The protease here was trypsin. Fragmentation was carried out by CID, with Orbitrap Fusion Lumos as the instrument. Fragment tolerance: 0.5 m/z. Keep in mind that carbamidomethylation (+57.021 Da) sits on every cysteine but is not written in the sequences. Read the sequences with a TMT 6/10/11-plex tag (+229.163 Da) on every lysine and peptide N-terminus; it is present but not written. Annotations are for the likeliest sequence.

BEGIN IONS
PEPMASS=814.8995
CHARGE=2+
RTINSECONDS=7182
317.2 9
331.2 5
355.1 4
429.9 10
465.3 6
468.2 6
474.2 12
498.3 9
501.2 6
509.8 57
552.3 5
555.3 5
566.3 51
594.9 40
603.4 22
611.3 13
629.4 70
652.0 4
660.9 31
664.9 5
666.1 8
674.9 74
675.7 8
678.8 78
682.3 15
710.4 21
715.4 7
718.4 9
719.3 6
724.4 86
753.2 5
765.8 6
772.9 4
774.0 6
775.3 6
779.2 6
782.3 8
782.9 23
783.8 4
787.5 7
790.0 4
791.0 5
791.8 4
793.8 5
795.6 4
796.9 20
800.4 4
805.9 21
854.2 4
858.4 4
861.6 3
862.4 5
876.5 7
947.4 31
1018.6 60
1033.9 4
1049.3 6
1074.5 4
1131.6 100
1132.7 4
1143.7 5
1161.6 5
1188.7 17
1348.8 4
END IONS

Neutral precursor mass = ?
M = (m/z − 1.00728) × 2 = 1627.784 Da.

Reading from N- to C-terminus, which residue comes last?
Y = tyrosine.

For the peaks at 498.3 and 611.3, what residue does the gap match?
A residue mass of 113.1, that of leucine or isoleucine (L/I), matches the observed gap of 113.0.

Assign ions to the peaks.
331.2 b1
429.9 b6-H2O++
468.2 b2
474.2 b7++
498.3 y4
509.8 b8++
555.3 b3
566.3 b9++
594.9 b10++
611.3 y5
674.9 b11++
682.3 y6
718.4 b4
719.3 b4 13C
724.4 b12++
775.3 b5
805.9 precursor-H2O++
858.4 b6-H2O
876.5 b6
947.4 b7
1018.6 b8
1074.5 y10
1131.6 b9
1132.7 b9 13C
1161.6 y11
1188.7 b10
1348.8 b11

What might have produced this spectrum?
1) THSYGTAAIGCVY | very strong, 99%